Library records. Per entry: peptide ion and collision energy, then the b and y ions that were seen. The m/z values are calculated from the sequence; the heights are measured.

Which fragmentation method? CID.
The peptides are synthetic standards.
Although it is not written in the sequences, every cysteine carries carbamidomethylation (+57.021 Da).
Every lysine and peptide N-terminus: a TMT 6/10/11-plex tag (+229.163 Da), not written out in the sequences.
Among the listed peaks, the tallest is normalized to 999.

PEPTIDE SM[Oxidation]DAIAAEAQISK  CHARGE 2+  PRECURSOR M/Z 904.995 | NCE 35
317.2022 40 (b(1));
376.2757 160 (y(1));
463.3078 350 (y(2));
464.2376 80 (b(2));
576.3918 190 (y(3));
579.2646 420 (b(3));
580.3478 70 (y(9)(2+));
650.3017 160 (b(4));
704.4504 180 (y(4));
763.3857 280 (b(5));
775.4875 470 (y(5));
834.4229 220 (b(6));
975.5672 380 (y(7));
1034.5026 190 (b(8));
1046.6044 609 (y(8));
1105.5397 80 (b(9));
1159.6884 210 (y(9));
1230.7255 999 (y(10));
1233.5983 120 (b(10));
1345.7524 70 (y(11));
1346.6824 160 (b(11));
1433.7144 60 (b(12));
1492.7878 20 (y(12))

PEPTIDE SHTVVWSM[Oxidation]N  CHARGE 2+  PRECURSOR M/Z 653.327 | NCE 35
280.0962 140 (y(2));
317.2022 20 (b(1));
327.6923 20 (b(4)(2+));
367.1282 300 (y(3));
377.2265 60 (b(5)(2+));
454.2611 60 (b(2));
470.2661 140 (b(6)(2+));
495.2291 10 (y(8)(2+));
513.7822 140 (b(7)(2+));
553.2075 480 (y(4));
555.3088 200 (b(3));
587.2999 300 (b(8)(2+));
751.3444 20 (y(6));
753.4457 999 (b(5));
852.3920 20 (y(7));
939.5250 619 (b(6));
989.4509 10 (y(8));
1026.5570 120 (b(7))

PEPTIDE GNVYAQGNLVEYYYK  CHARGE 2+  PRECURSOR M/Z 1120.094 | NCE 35
376.2757 290 (y(1));
401.2346 340 (b(2));
500.3030 529 (b(3));
539.3391 559 (y(2));
660.8555 10 (y(8)(2+));
663.3663 889 (b(4));
702.4024 599 (y(3));
734.4034 619 (b(5));
862.4620 749 (b(6));
865.4657 999 (y(4));
919.4835 250 (b(7));
919.9799 40 (y(13)(2+));
977.0014 40 (y(14)(2+));
994.5083 889 (y(5));
1033.5264 619 (b(8));
1093.5768 609 (y(6));
1146.6105 509 (b(9));
1206.6608 270 (y(7));
1245.6790 659 (b(10));
1320.7037 170 (y(8));
1374.7214 709 (b(11));
1377.7252 909 (y(9));
1505.7838 340 (y(10));
1537.7848 260 (b(12));
1576.8209 549 (y(11));
1700.8481 270 (b(13));
1739.8842 390 (y(12));
1838.9526 70 (y(13));
1863.9115 200 (b(14));
1952.9956 20 (y(14))

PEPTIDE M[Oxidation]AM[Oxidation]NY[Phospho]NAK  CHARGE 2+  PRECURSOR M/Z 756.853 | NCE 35
376.2757 899 (y(1));
377.2056 899 (b(1));
402.6964 20 (y(4)(2+));
447.3128 450 (y(2));
448.2427 589 (b(2));
459.7178 20 (y(5)(2+));
533.2355 20 (y(6)(2+));
561.3558 280 (y(3));
568.7541 60 (y(7)(2+));
595.2781 320 (b(3));
709.3210 659 (b(4));
804.3854 220 (y(4));
918.4283 709 (y(5));
952.3507 90 (b(5));
1065.4637 539 (y(6));
1066.3937 500 (b(6));
1136.5009 999 (y(7));
1137.4308 829 (b(7))

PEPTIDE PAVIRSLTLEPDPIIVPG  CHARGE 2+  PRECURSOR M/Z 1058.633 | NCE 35
610.4125 10 (b(4));
655.4057 50 (b(10)(2+));
703.9321 10 (b(11)(2+));
710.4083 10 (y(7));
753.9299 20 (y(14)(2+));
761.4456 400 (b(12)(2+));
766.5137 20 (b(5));
807.4611 20 (y(8));
809.9719 20 (b(13)(2+));
853.5457 50 (b(6));
860.0062 20 (y(16)(2+));
866.5140 150 (b(14)(2+));
923.0560 649 (b(15)(2+));
936.5037 60 (y(9));
966.6298 30 (b(7));
972.5902 999 (b(16)(2+));
1021.1166 210 (b(17)(2+));
1049.5878 40 (y(10));
1067.6775 10 (b(8));
1180.7615 50 (b(9));
1309.8041 60 (b(10));
1521.8838 60 (b(12));
1732.0206 10 (b(14));
1790.0422 10 (y(17));
1944.1731 20 (b(16))

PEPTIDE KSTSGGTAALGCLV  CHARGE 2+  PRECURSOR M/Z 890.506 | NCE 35
448.2224 10 (y(4));
539.3188 90 (b(7)(2+));
561.3065 50 (y(5));
574.8374 320 (b(8)(2+));
587.4281 40 (b(1));
610.3560 719 (b(9)(2+));
632.3436 20 (y(6));
666.8980 569 (b(10)(2+));
674.4601 40 (b(2));
695.4088 350 (b(11)(2+));
703.3807 110 (y(7));
775.5078 999 (b(3));
804.4284 20 (y(8));
831.9661 719 (b(13)(2+));
861.4499 20 (y(9));
862.5399 50 (b(4));
919.5613 30 (b(5));
976.5828 20 (b(6));
1077.6305 50 (b(7));
1148.6676 90 (b(8));
1219.7047 160 (b(9));
1332.7887 80 (b(10));
1389.8102 60 (b(11))

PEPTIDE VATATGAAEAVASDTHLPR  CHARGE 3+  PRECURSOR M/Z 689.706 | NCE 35
261.6610 20 (y(4)(2+));
272.1717 137 (y(2));
312.1848 39 (y(5)(2+));
329.2386 39 (b(1));
369.6983 39 (y(6)(2+));
385.2558 118 (y(3));
400.2757 59 (b(2));
413.2143 39 (y(7)(2+));
448.7329 78 (y(8)(2+));
498.2671 59 (y(9)(2+));
501.3234 353 (b(3));
522.3147 59 (y(4));
533.7856 137 (y(10)(2+));
572.3605 215 (b(4));
598.3069 137 (y(11)(2+));
623.3624 333 (y(5));
633.8255 137 (y(12)(2+));
669.3441 725 (y(13)(2+));
673.4082 999 (b(5));
730.4297 196 (b(6));
738.3893 176 (y(6));
748.3786 98 (y(15)(2+));
783.8972 78 (y(16)(2+));
801.4668 313 (b(7));
825.4213 392 (y(7));
834.4210 59 (y(17)(2+));
841.9310 157 (b(16)(2+));
869.9396 78 (y(18)(2+));
872.5039 215 (b(8));
896.4584 450 (y(8));
898.4730 450 (b(17)(2+));
946.9994 235 (b(18)(2+));
995.5269 176 (y(9));
1001.5465 78 (b(9));
1066.5640 78 (y(10));
1072.5836 78 (b(10));
1171.6520 39 (b(11));
1195.6066 39 (y(11))